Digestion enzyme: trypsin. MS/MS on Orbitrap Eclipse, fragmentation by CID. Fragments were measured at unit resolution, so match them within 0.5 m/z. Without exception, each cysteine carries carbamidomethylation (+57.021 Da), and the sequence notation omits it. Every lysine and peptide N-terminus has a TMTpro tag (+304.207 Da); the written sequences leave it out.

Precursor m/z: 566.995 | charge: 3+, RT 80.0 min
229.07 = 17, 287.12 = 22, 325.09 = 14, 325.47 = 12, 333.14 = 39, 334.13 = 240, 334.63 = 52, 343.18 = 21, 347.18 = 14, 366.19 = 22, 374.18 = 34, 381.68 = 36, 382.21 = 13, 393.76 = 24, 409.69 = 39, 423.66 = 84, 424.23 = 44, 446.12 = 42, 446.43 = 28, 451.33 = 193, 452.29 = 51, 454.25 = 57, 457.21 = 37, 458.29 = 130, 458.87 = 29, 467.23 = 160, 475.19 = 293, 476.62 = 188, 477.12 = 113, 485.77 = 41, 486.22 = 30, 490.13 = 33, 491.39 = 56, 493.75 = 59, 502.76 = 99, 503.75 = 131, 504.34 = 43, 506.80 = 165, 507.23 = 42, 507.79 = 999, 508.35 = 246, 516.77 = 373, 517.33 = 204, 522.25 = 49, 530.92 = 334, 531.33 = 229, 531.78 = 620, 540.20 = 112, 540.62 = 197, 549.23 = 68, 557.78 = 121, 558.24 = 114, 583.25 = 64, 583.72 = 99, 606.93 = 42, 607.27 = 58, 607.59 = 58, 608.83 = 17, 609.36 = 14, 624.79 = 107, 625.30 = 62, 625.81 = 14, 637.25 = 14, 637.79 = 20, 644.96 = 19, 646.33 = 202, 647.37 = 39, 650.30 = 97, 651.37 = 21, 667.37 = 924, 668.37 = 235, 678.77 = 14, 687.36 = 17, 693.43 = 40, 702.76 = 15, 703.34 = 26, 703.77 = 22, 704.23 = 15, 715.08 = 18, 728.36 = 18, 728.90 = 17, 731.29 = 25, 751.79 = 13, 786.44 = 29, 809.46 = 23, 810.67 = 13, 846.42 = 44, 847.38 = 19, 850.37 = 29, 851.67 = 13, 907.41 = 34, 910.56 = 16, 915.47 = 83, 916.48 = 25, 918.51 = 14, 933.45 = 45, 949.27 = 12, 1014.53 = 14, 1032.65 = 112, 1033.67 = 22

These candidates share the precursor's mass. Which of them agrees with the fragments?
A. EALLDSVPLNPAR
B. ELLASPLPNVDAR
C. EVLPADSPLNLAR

Answer A: EALLDSVPLNPAR. Count of matched b and y ions: 9 for A, 2 for B and 2 for C.

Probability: 99%
Marked peaks: 334.13 [y6 2+] | 343.18 [y3] | 457.21 [y4] | 458.29 [b6-H2O 2+] | 467.23 [b6 2+] | 507.79 [b7-H2O 2+] | 516.77 [b7 2+] | 667.37 [y6] | 668.37 [y6 isotope] | 846.42 [b5] | 847.38 [b5 isotope] | 915.47 [b6-H2O] | 916.48 [b6-H2O isotope] | 933.45 [b6] | 1032.65 [b7] | 1033.67 [b7 isotope]